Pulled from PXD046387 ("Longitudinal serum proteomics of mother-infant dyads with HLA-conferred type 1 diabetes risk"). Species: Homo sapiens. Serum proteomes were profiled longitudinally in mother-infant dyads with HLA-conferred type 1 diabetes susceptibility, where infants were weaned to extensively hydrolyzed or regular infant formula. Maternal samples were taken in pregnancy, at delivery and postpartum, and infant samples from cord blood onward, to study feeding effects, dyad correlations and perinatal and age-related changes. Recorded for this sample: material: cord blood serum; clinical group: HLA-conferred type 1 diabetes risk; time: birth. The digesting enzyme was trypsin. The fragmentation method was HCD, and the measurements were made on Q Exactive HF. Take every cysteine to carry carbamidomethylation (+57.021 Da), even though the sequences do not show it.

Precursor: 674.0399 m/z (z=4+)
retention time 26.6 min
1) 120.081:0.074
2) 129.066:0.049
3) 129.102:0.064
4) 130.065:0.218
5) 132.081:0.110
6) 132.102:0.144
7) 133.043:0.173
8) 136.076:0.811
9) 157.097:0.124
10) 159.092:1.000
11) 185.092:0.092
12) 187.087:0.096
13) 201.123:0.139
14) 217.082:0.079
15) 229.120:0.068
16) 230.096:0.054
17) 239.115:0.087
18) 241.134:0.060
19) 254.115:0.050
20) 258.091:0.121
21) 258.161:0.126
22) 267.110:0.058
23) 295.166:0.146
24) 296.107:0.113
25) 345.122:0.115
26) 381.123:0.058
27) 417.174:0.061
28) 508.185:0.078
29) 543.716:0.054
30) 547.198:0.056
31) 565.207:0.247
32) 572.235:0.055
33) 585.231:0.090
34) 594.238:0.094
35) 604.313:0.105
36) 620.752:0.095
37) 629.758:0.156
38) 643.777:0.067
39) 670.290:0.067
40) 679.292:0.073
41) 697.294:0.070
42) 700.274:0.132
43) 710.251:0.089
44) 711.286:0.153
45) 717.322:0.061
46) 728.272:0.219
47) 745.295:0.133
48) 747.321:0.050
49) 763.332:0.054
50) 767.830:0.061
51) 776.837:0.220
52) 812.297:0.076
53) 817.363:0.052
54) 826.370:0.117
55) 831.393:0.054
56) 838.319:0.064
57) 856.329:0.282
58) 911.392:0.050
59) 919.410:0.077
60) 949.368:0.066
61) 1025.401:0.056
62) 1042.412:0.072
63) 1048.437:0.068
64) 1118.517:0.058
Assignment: SPCYGYQWVSEEHEEAHHTAYL
Estimated confidence: high
Alternatives: nothing close
Theoretical neutral mass: 2692.1289 Da
Cleavages seen: 11 of 21
Protein match: Alpha-2-macroglobulin (A2M, P01023)
Protein's organism: Homo sapiens
Termini: one end was not made by the enzyme
Peak labels: 132.102 [y1], 133.043 [C(cam) immonium], 136.076 [Y immonium], 157.097 [a2], 159.092 [W immonium], 185.092 [b2], 217.082 [internal SE], 230.096 [internal PC-28], 239.115 [internal HT], 258.091 [internal PC], 267.110 [internal EH], 295.166 [y2], 345.122 [b3], 381.123 [internal CYG], 508.185 [b4], 547.198 [b5-18], 565.207 [b5], 604.313 [y5], 700.274 [a6], 728.272 [b6], 767.830 [y13-18^2+], 776.837 [y13^2+], 817.363 [y14-18^2+], 826.370 [y14^2+], 838.319 [b7-18], 856.329 [b7], 919.410 [y15^2+], 1042.412 [b8]